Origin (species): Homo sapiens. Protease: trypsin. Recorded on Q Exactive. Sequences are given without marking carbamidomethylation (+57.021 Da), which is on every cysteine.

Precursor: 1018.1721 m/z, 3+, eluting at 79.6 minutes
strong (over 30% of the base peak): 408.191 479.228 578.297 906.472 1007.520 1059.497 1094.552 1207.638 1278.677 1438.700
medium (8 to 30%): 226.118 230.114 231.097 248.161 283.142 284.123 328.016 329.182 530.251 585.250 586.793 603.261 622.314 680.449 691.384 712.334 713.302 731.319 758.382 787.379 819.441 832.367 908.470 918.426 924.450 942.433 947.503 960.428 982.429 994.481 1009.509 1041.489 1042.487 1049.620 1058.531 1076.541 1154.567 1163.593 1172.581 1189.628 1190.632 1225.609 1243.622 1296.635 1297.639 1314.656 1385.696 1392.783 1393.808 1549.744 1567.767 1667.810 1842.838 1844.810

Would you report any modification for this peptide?
None.

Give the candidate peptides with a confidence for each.
TEDSGLQTQVIAAATQCALSTSQLVACTK (99%)

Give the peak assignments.
479.228: y4, 1094.552: y10, 1007.520: y9, 1207.638: y11, 408.191: y3, 906.472: y8, 1059.497: b10, 1438.700: y13, 578.297: y5, 1278.677: y12, 691.384: y6, 248.161: y2, 603.261: b6, 1172.581: b11, 960.428: b9, 1041.489: b10-H2O, 1076.541: y10-H2O, 731.319: b7, 1243.622: b12, 585.250: b6-H2O, 230.114: int QT, 1190.632: y11-H2O iso1, 1189.628: y11-H2O, 1314.656: b13, 819.441: y7, 1154.567: b11-H2O, 1667.810: y15, 231.097: b2, 832.367: b8, 1385.696: b14, 1297.639: b13-NH3, 1549.744: y14-NH3, 1296.635: b13-H2O, 329.182: int TQV